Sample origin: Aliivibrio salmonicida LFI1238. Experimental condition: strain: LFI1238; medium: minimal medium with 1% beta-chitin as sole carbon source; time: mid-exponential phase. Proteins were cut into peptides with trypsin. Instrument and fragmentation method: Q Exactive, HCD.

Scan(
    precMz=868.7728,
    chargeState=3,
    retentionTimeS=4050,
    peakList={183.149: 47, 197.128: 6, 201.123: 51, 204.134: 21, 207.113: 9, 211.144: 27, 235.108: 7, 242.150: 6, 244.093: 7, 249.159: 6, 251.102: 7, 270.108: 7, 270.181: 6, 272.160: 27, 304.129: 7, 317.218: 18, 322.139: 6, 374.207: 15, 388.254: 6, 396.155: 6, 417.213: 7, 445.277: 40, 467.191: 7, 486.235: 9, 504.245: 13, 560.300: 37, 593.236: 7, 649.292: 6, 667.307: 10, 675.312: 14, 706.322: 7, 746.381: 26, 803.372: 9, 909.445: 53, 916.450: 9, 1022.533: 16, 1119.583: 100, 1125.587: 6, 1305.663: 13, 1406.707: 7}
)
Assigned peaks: y2 = 204.134 | y3 = 317.218 | y4 = 388.254 | y5 = 445.277 | y6 = 560.300 | y7 = 746.381 | y8 = 909.445 | y9 = 1022.533 | y10 = 1119.583 | y11 = 1305.663 | y12 = 1406.707 | b2 = 201.123 | b3 = 272.160 | b4-H2O = 417.213 | b5-H2O = 504.245 | b6-H2O = 667.307 | int PI-CO = 183.149 | int AY-CO = 207.113 | int PI = 211.144 | int AY = 235.108 | int GAL = 242.150 | int DGA = 244.093 | int YS = 251.102 | int AYS-H2O = 304.129 | int AYS = 322.139 | int PIY = 374.207 | int PIYWD = 675.312
Possible peptides:
- TVAYSYIGTELTWPIYWDGALGK	99%
PTMs: none
Precursor mass error: +0.7 ppm
Bonds covered: 13 of 22
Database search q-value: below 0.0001
Source protein: Enoyl-[acyl-carrier-protein] reductase [NADH] (fabV, B6EHQ2)
Protein's organism: Aliivibrio salmonicida
Neutral mass: 2603.297 Da